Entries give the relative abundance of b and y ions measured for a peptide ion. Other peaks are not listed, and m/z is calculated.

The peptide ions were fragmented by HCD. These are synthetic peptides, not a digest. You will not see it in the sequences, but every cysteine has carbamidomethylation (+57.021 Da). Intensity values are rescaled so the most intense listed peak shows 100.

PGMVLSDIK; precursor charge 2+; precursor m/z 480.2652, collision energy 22
147.113 = 14.0 y1+
155.081 = 26.0 b2+
260.197 = 100.0 y2+
286.122 = 25.0 b3+
375.224 = 3.0 y3+
385.190 = 26.0 b4+
403.228 = 4.0 y7++
462.256 = 15.0 y4+
498.274 = 13.0 b5+
575.340 = 39.0 y5+
585.307 = 3.0 b6+
674.408 = 35.0 y6+
700.333 = 87.0 b7+
805.449 = 31.0 y7+
813.417 = 6.0 b8+
862.470 = 50.0 y8+

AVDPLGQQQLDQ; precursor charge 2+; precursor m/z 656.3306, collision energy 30
147.076 = 100.0 y1+
171.113 = 20.0 b2+
262.103 = 59.0 y2+
286.140 = 28.0 b3+
375.187 = 11.0 y3+
383.193 = 21.0 b4+
496.277 = 10.0 b5+
503.246 = 9.0 y4+
553.298 = 9.0 b6+
631.305 = 9.0 y5+
681.357 = 24.0 b7+
809.415 = 17.0 b8+
816.385 = 5.0 y7+
937.474 = 15.0 b9+
1026.521 = 13.0 y9+
1050.558 = 12.0 b10+
1165.585 = 5.0 b11+

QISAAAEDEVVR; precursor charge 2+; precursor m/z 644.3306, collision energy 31
175.119 = 19.0 y1+
242.150 = 25.0 b2+
274.187 = 7.0 y2+
329.182 = 7.0 b3+
373.256 = 6.0 y3+
400.219 = 2.0 b4+
409.206 = 2.0 y7++
444.725 = 1.0 y8++
471.256 = 2.0 b5+
480.243 = 1.0 y9++
502.298 = 17.0 y4+
580.301 = 1.0 y11++
617.325 = 21.0 y5+
746.368 = 32.0 y6+
817.405 = 64.0 y7+
888.442 = 49.0 y8+
959.479 = 21.0 y9+
1046.511 = 100.0 y10+
1159.595 = 3.0 y11+

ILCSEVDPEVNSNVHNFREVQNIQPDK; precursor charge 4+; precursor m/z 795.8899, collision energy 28
147.113 = 6.0 y1+
227.175 = 32.0 b2+
262.140 = 3.0 y2+
359.193 = 31.0 y3+
387.206 = 23.0 b3+
474.238 = 1.0 b4+
487.251 = 4.0 y4+
600.335 = 1.0 y5+
603.281 = 4.0 b5+
613.828 = 2.0 y10++
642.326 = 3.0 y16+++
680.340 = 5.0 y17+++
687.362 = 2.0 y11++
702.349 = 3.0 b6+
713.363 = 7.0 y18+++
714.378 = 3.0 y6+
744.384 = 6.0 y12++
756.377 = 1.0 y19+++
788.728 = 100.0 y20+++
812.913 = 14.0 y13++
817.376 = 6.0 b7+
827.070 = 39.0 y21+++
842.437 = 1.0 y7+
860.093 = 12.0 y22+++
862.447 = 5.0 y14++
903.107 = 4.0 y23+++
919.469 = 7.0 y15++
932.118 = 13.0 y24+++
962.985 = 15.0 y16++
985.461 = 18.0 y25+++
1020.006 = 38.0 y17++
1043.471 = 3.0 b9+
1069.541 = 18.0 y18++
1070.548 = 12.0 y9+
1134.062 = 5.0 y19++
1182.588 = 66.0 y20++
1240.102 = 26.0 y21++
1289.636 = 7.0 y22++
1354.157 = 4.0 y23++
1397.673 = 2.0 y24++

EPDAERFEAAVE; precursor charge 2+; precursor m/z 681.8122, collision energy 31
148.060 = 100.0 y1+
247.129 = 100.0 y2+
318.166 = 4.0 y3+
389.203 = 2.0 y4+
423.193 = 2.0 b7++
487.714 = 2.0 b8++
523.233 = 8.0 b9++
558.751 = 20.0 b10++
608.286 = 2.0 b11++
698.310 = 2.0 b6+
821.415 = 6.0 y7+
845.379 = 4.0 b7+
950.458 = 8.0 y8+
974.421 = 10.0 b8+
1021.495 = 8.0 y9+
1045.458 = 16.0 b9+
1116.496 = 70.0 b10+
1136.522 = 10.0 y10+
1215.564 = 12.0 b11+

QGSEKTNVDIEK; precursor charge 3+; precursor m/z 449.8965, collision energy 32
147.113 = 85.0 y1+
186.087 = 4.0 b2+
252.637 = 2.0 y4++
276.155 = 56.0 y2+
389.239 = 54.0 y3+
473.764 = 14.0 y8++
504.266 = 100.0 y4+
581.801 = 6.0 y10++
603.335 = 32.0 y5+
610.312 = 10.0 y11++
717.378 = 23.0 y6+
818.425 = 23.0 y7+
946.520 = 2.0 y8+

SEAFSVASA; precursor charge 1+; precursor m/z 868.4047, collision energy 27
177.087 = 10.0 y2+
217.082 = 24.0 b2+
248.124 = 18.0 y3+
288.119 = 100.0 b3+
347.193 = 7.0 y4+
434.225 = 17.0 y5+
435.187 = 43.0 b4+
522.219 = 40.0 b5+
581.293 = 10.0 y6+
621.288 = 38.0 b6+
652.330 = 3.0 y7+
692.325 = 29.0 b7+
779.357 = 11.0 b8+

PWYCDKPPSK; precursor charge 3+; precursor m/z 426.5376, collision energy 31
147.113 = 90.0 y1+
214.629 = 10.0 y4++
234.145 = 27.0 y2+
284.139 = 56.0 b2+
331.198 = 63.0 y3+
416.205 = 12.0 y7++
428.250 = 100.0 y4+
447.203 = 18.0 b3+
497.737 = 24.0 y8++
556.345 = 15.0 y5+
590.776 = 15.0 y9++
671.372 = 15.0 y6+
722.260 = 11.0 b5+
831.403 = 28.0 y7+
994.466 = 9.0 y8+

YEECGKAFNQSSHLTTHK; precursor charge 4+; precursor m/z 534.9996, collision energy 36
147.113 = 100.0 y1+
284.172 = 58.0 y2+
293.113 = 87.0 b2+
368.709 = 26.0 y6++
385.219 = 27.0 y3+
422.156 = 6.0 b3+
455.741 = 18.0 y8++
486.267 = 68.0 y4+
572.614 = 22.0 y15+++
576.791 = 36.0 y10++
599.351 = 75.0 y5+
615.628 = 11.0 y16+++
650.326 = 28.0 y11++
685.844 = 67.0 y12++
736.410 = 43.0 y6+
749.892 = 9.0 y13++
778.402 = 43.0 y14++
823.442 = 56.0 y7+
838.340 = 8.0 b7+
858.418 = 18.0 y15++
910.474 = 51.0 y8+

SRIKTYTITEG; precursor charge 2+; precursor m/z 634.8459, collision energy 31
205.082 = 16.3 y2+
244.140 = 9.2 b2+
306.130 = 87.7 y3+
357.224 = 8.2 b3+
375.219 = 4.1 b6++
419.214 = 8.2 y4+
425.743 = 22.4 b7++
482.285 = 34.7 b8++
485.319 = 24.5 b4+
532.809 = 46.9 b9++
586.367 = 13.3 b5+
597.330 = 69.4 b10++
749.430 = 31.6 b6+
850.478 = 40.8 b7+
963.562 = 100.0 b8+
1064.610 = 23.5 b9+

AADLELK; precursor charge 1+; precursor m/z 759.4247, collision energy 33
143.081 = 9.0 b2+
147.113 = 25.0 y1+
258.108 = 100.0 b3+
260.197 = 62.0 y2+
389.239 = 29.0 y3+
500.235 = 72.0 b5+
502.324 = 32.0 y4+
613.319 = 12.0 b6+
617.350 = 11.0 y5+
688.388 = 3.0 y6+